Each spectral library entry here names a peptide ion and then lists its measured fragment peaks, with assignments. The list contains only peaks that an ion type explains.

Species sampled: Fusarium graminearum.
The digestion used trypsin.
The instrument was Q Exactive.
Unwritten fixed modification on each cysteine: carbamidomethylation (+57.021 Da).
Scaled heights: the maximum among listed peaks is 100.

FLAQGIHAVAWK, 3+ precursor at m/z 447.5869
101.072 3 imm. Q
110.072 8 imm. H
120.081 100 imm. F
129.103 10 y1-H2O
130.087 10 y1-NH3
143.118 1 internal GI-CO
147.113 14 y1
157.134 3 internal LA-CO
159.092 15 imm. W
171.113 1 internal GI
185.129 2 internal LA
200.104 8 internal AQ
209.104 3 internal HA
233.166 28 a2
257.125 6 internal AQG
258.125 1 internal AW
261.160 5 b2
299.172 2 internal QGI
308.173 5 internal GIH
316.164 1 y2-NH3
333.193 6 y2
356.203 6 y6++
370.211 1 internal LAQG
379.210 8 internal GIHA
404.231 5 y3
441.255 3 y8++
496.279 5 b10-NH3++
496.773 7 y9-NH3++
503.300 4 y4
540.803 7 y10++
574.336 7 y5
589.314 2 b11-NH3++
711.397 8 y6
824.484 1 y7
881.499 9 y8
992.533 2 y9-NH3
Confidence: very high

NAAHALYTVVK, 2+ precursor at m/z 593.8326
84.082 100 imm. K-NH3
86.097 22 imm. L/I
87.056 6 a1
101.108 5 imm. K
110.072 58 imm. H
129.103 61 y1-H2O
130.087 36 y1-NH3
136.076 24 imm. Y
147.113 59 y1
158.093 27 a2
173.129 6 internal TV-CO
181.109 6 internal AH-CO
186.088 32 b2
201.125 4 internal TV
209.105 21 internal AH
228.171 5 y2-H2O
240.097 8 b3-NH3
246.182 29 y2
257.126 11 b3
280.141 11 internal AAH
322.189 8 internal HAL
345.250 7 y3
366.189 10 a4
377.156 5 b4-NH3
393.223 4 internal AHAL
394.182 16 b4
421.710 4 b8++
437.224 5 a5
446.297 5 y4
465.223 21 b5
465.776 38 y8++
501.296 5 y9++
501.796 6 y9++ M+1
550.309 6 a6
578.306 21 b6
585.329 4 p-NH3++
591.352 4 y5-H2O
609.366 9 y5
722.448 16 y6
741.370 21 b7
793.485 31 y7
824.409 30 b8-H2O
842.414 14 b8
923.471 10 b9-H2O
930.540 21 y8
1001.586 5 y9
Confidence: very high